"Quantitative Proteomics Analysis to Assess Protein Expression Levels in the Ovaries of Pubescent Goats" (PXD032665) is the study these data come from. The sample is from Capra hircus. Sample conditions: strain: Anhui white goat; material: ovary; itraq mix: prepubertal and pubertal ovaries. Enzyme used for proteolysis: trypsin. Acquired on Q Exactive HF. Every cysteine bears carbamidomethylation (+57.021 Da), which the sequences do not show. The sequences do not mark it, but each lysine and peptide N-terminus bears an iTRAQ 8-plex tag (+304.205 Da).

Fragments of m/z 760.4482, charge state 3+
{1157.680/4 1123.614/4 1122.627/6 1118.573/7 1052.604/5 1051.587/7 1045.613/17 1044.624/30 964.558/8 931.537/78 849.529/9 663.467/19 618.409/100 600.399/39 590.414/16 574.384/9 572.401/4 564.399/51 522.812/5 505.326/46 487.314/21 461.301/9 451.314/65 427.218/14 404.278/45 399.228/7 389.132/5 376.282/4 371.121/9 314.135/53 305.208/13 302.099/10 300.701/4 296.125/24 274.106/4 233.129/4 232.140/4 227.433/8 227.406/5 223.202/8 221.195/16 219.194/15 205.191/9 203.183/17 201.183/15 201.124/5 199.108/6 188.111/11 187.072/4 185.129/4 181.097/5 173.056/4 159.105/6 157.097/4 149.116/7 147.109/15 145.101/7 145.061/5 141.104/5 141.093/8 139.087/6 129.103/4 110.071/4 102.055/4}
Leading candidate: VTIPTDLIASN[+0.9840]GEVIK (prob. 99%)
Chemical formula: C88[13C]14H175N23[15N]2O32; Calculated mass: 2278.3245 Da; Error: -0.8 ppm; Explained intensity: 71%; Cleavages seen: 12 of 15; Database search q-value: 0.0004; Observed mass: 2278.323 Da
Fragment annotation:
- y1, 451.31
- y2, 564.40
- y3, 663.47
- y5, 849.53
- y6, 964.56
- y7, 1051.59
- y8, 1122.63
- b1, 404.28
- b2, 505.33
- b3, 618.41
- b6, 931.54
- b7, 1044.62
- b2-H2O, 487.31
- b3-H2O, 600.40
- a1, 376.28
- a3, 590.41
- internal N[+0.9840]G-CO, 145.06
- internal N[+0.9840]G, 173.06
- internal PT-H2O, 181.10
- internal IA, 185.13
- internal GE, 187.07
- internal PT, 199.11
- internal PTD-H2O, 296.13
- internal N[+0.9840]GE, 302.10
- internal PTD, 314.14
- internal IPTD, 427.22
- Imm-E, 102.06
- cleaved tag, 305.21